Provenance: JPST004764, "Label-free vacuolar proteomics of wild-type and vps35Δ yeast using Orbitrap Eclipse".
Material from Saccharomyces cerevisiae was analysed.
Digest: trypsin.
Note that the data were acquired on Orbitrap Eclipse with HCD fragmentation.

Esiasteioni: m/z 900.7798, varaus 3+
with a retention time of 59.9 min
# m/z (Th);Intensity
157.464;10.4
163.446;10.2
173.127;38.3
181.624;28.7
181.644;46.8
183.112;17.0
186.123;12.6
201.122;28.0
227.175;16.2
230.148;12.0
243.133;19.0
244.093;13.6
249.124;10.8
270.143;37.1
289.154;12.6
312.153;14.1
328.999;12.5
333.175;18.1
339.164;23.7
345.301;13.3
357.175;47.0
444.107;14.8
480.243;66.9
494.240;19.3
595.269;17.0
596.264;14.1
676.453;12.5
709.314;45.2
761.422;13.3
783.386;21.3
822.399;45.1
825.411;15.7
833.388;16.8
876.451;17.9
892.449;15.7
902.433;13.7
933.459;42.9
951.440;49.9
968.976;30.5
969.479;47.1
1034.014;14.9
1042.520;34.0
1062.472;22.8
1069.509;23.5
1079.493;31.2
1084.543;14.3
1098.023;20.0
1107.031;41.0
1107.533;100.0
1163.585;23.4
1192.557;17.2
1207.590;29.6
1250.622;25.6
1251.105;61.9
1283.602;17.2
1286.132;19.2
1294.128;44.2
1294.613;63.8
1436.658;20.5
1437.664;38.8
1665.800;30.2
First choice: ISSSIEFASLTKDELQELNDFGEK, near certain
Mods: none
Explained intensity: 60%
Bonds covered: 16 of 23
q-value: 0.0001
Protein: D-arabinose dehydrogenase [NAD(P)+] heavy chain (ARA1, P38115)
Residues: 292-315
Protein's organism: Saccharomyces cerevisiae
Explained peaks: 173.127 (a2) | 183.112 (b2-H2O) | 201.122 (b2) | 230.148 (internal-TK) | 243.133 (internal-IE) | 270.143 (b3-H2O) | 333.175 (y3) | 357.175 (b4-H2O) | 480.243 (y4) | 595.269 (y5) | 709.314 (y6) | 822.399 (y7) | 833.388 (y14++) | 933.459 (y16++) | 951.440 (y8) | 968.976 (y17++) | 969.479 (y17++ iso1) | 1034.014 (y18-NH3++) | 1042.520 (y18++) | 1062.472 (y9-NH3) | 1079.493 (y9) | 1098.023 (y19-H2O++) | 1107.031 (y19++) | 1107.533 (y19++ iso1) | 1163.585 (y20++) | 1250.622 (y22++) | 1294.128 (y23++) | 1436.658 (y12) | 1665.800 (y14)